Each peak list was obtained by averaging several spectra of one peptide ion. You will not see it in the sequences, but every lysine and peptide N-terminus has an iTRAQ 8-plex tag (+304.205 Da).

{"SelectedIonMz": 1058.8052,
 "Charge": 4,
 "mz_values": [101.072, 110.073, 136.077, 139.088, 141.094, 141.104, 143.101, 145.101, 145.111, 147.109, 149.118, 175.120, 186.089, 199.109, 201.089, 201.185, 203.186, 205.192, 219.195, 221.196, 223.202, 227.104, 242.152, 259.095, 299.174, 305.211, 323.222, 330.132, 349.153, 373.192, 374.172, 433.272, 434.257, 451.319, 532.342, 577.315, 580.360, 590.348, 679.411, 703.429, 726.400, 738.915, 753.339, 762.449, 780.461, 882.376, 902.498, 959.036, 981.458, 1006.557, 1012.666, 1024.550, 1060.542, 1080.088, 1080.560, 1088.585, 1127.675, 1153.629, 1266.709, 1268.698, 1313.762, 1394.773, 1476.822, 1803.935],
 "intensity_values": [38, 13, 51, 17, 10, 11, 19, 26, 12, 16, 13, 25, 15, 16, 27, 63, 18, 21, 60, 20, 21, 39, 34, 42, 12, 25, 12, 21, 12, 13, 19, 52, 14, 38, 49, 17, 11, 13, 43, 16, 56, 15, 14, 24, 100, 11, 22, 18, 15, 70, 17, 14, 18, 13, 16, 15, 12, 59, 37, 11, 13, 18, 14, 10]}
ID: QVFTPEFLQGYAEEIQMLAQQYADDKEK
Confidence in the match: 99%
Alternatives: none in contention
Monoisotopic mass: 4231.1915 Da | Share of listed intensity explained: 62% | Cleavages seen: 17 of 27 | Residues whose order the peaks leave open: P5-E6, G10-I15, A19-Q21, A23-D25
Ion assignments:
| m/z | ion |
|---|---|
| 780.461 | b4+ |
| 1006.557 | b6+ |
| 1153.629 | b7+ |
| 433.272 | b1+ |
| 136.077 | imm. Y |
| 532.342 | b2+ |
| 679.411 | b3+ |
| 259.095 | internal EE |
| 227.104 | internal PE |
| 451.319 | y1+ |
| 101.072 | imm. Q |
| 1266.709 | b8+ |
| 242.152 | internal LQ |
| 201.089 | internal AE |
| 305.211 | whole tag |
| 762.449 | b4-H2O+ |
| 902.498 | y10++ |
| 330.132 | internal AEE |
| 374.172 | internal PEF |
| 959.036 | y11++ |
| 1394.773 | b9+ |
| 1012.666 | y3+ |
| 199.109 | internal TP |
| 738.915 | y7++ |
| 1088.585 | y13++ |
| 186.089 | internal QG |
| 1024.550 | y12++ |
| 1476.822 | y7+ |
| 373.192 | internal IQM |
| 1313.762 | y6+ |
| 349.153 | internal QGY |
| 299.174 | internal LQG |
| 580.360 | y2+ |

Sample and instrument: Sampled organism(s): Escherichia coli. Fragmentation used: HCD.